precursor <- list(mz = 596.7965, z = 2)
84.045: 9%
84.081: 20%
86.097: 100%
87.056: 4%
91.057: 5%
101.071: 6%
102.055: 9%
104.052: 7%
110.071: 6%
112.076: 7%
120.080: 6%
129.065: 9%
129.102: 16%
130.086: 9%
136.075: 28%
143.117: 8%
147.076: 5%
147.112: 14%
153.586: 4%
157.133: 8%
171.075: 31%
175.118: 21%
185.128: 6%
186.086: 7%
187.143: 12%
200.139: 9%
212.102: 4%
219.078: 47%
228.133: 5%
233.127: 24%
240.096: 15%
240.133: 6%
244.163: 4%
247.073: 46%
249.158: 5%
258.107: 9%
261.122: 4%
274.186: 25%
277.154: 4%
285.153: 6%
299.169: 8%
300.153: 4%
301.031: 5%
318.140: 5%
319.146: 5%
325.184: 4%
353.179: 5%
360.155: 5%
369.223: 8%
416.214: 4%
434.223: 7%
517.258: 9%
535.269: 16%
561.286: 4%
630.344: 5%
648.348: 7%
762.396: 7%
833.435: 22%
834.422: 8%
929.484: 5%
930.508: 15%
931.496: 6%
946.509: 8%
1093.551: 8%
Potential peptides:
- DMIANLTGTEK	99%
Mods: none | Elemental formula: C49H85N13O19S | Share of listed intensity explained: 56% | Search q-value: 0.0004 | Taxon: Nitrospira moscoviensis | Order not fixed by the main ion series: D1-M2, G8-E10
Fragment matches: 84.045 -> imm(E-H2O), 84.081 -> imm(K-NH3), 86.097 -> imm(L/I), 87.056 -> imm(N), 102.055 -> imm(E), 104.052 -> imm(M), 129.102 -> y1-H2O, 130.086 -> y1-NH3, 147.112 -> y1, 157.133 -> internal-IA-CO, 185.128 -> internal-IA, 186.086 -> internal-AN, 200.139 -> internal-NL-CO, 219.078 -> a2, 228.133 -> internal-NL, 247.073 -> b2, 299.169 -> internal-IAN, 360.155 -> b3, 416.214 -> y4-H2O, 434.223 -> y4, 517.258 -> y5-H2O, 535.269 -> y5, 630.344 -> y6-H2O, 648.348 -> y6, 762.396 -> y7, 833.435 -> y8, 929.484 -> y9-NH3, 946.509 -> y9

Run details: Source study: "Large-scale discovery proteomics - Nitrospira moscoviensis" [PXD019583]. Sampled organism(s): Nitrospira moscoviensis. Recorded for this sample: run type: fraction series; strain: M-1; genome: NZ_CP011801.1; material: cells; medium: NOB mineral salts medium with nitrite; setting: membrane bioreactor, steady state; extract: soluble protein fraction, high pH reversed-phase fractionated; fraction: high pH fraction 3. Enzyme: trypsin. The spectra were recorded on Q Exactive.